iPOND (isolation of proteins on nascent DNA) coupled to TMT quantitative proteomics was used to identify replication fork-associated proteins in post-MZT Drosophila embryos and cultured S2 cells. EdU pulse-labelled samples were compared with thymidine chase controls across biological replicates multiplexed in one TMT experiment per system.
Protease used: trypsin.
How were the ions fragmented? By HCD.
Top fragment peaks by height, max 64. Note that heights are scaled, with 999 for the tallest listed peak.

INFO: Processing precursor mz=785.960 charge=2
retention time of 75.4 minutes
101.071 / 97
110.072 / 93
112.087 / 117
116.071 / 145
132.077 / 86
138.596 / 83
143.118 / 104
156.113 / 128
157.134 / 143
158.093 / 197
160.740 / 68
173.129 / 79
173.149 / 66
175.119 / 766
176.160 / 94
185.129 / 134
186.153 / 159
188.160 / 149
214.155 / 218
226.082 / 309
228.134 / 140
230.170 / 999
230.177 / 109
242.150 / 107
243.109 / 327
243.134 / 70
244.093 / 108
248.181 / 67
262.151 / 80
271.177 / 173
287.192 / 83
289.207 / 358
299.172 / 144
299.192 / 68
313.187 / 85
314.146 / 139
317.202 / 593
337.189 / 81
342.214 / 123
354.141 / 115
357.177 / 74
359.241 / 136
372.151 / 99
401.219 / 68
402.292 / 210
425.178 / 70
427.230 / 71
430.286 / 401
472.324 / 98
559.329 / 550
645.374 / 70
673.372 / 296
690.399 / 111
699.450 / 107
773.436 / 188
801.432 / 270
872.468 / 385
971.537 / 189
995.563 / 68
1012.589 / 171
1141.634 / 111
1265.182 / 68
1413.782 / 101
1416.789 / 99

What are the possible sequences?
[TMT6plex]-SIENQAVQIALR
Conf.: 0.99

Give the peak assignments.
ion	m/z
Imm-Q	101.07
Imm-R-NH3	112.09
int(IA-CO)	157.13
y1-NH3	158.09
y1	175.12
int(IA)	185.13
int(QI-CO)	214.16
int(EN-H2O)	226.08
int(VQ)	228.13
intact tag	230.17
int(QI)	242.15
int(NQ)	243.11
int(IE)	243.13
int(EN)	244.09
y2-NH3	271.18
a1	289.21
int(QAV)	299.17
int(QIA)	313.19
int(NQA)	314.15
b1	317.20
y3-NH3	342.21
int(ENQ-H2O)	354.14
int(IEN)	357.18
y3	359.24
int(ENQ)	372.15
a2	402.29
int(QAVQ)	427.23
b2	430.29
y4	472.32
b3	559.33
a4	645.37
b4	673.37
y6	699.45
a5	773.44
b5	801.43
b6	872.47
b7	971.54
y9-NH3	995.56
y9	1012.59
y10	1141.63

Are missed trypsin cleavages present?
None were missed.

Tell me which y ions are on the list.
y1, y3, y4, y6, y9 and y10.

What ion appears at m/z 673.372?
The peak at m/z 673.372 is assigned to b4, which represents the first 4 residues (SIEN), charge 1+.

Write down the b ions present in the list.
b1, b2, b3, b4, b5, b6 and b7.